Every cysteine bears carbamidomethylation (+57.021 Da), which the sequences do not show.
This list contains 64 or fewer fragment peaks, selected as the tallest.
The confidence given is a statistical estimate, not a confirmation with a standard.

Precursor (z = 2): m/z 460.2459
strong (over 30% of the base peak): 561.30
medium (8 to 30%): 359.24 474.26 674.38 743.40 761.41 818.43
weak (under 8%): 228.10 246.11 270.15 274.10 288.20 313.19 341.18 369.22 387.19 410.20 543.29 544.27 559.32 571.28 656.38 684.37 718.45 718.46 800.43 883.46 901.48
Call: TGSISDALR
Certainty: very strong
Not ruled out: none
Mass error: +0.2 ppm; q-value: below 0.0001; Stretches of unproven order: L8-R9
Peak assignments: 228.10 (b3-H2O), 246.11 (b3), 274.10 (internal SDA), 288.20 (y2), 341.18 (b4-H2O), 359.24 (y3), 387.19 (internal ISDA), 474.26 (y4), 543.29 (y5-H2O), 544.27 (y5-NH3), 561.30 (y5), 656.38 (y6-H2O), 674.38 (y6), 743.40 (y7-H2O), 761.41 (y7), 800.43 (y8-H2O), 818.43 (y8)

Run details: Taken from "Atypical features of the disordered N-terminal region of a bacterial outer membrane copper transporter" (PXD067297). The analysed material came from Caulobacter vibrioides NA1000. Sample details: strain: NA1000; medium: PYE. Protein cleavage by trypsin. Instrument used: timsTOF Pro.